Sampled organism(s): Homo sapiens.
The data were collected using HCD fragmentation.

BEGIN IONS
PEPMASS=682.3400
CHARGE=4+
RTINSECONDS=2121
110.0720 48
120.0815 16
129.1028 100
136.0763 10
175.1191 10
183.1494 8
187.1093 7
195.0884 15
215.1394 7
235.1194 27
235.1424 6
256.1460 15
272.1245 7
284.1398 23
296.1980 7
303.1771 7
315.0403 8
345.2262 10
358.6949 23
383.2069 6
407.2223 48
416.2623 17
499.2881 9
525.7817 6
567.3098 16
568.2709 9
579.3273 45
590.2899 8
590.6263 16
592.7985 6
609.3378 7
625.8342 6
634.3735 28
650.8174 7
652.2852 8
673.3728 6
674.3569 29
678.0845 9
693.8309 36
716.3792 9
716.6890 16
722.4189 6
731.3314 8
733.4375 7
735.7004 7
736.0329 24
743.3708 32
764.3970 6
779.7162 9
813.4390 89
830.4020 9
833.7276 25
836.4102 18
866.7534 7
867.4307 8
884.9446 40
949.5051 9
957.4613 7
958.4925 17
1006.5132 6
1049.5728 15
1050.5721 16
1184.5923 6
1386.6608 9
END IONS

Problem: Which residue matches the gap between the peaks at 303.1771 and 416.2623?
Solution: A difference of 113.0852 is observed; it matches leucine or isoleucine (L/I), residue mass 113.0841.

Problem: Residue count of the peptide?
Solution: Peptide length = 24 residues.

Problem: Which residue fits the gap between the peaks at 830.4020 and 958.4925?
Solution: The distance between the peaks is 128.0905, which fits the residue mass of lysine (K), 128.0950.

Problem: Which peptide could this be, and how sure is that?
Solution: KVYMGHGGKPWVSDFSHPHYLAGR
Assignment confidence: almost certain, 99%

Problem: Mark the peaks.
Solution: 110.0720 [immonium H], 120.0815 [immonium F], 136.0763 [immonium Y], 175.1191 [y1], 187.1093 [VS internal], 195.0884 [GH internal], 235.1194 [HP internal], 256.1460 [PW-CO internal], 284.1398 [PW internal], 303.1771 [y3], 358.6949 [y6++], 383.2069 [PWV internal], 407.2223 [y7++], 416.2623 [y4], 579.3273 [y5], 590.2899 [y15+++], 590.6263 [y15+++ 13C], 592.7985 [y10++], 678.0845 [p-NH3++++], 693.8309 [y12++], 716.3792 [y6], 716.6890 [b19+++], 735.7004 [y20+++], 743.3708 [y13++], 813.4390 [y7], 830.4020 [b8], 833.7276 [y22+++], 836.4102 [y14++], 866.7534 [y23+++], 884.9446 [y15++], 957.4613 [b17++], 958.4925 [b9], 1184.5923 [y10], 1386.6608 [y12]

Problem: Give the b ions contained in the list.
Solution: b8, b9, b17 and b19.

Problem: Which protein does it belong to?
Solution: Cytosolic non-specific dipeptidase (CNDP2, Q96KP4), residues 375 to 398.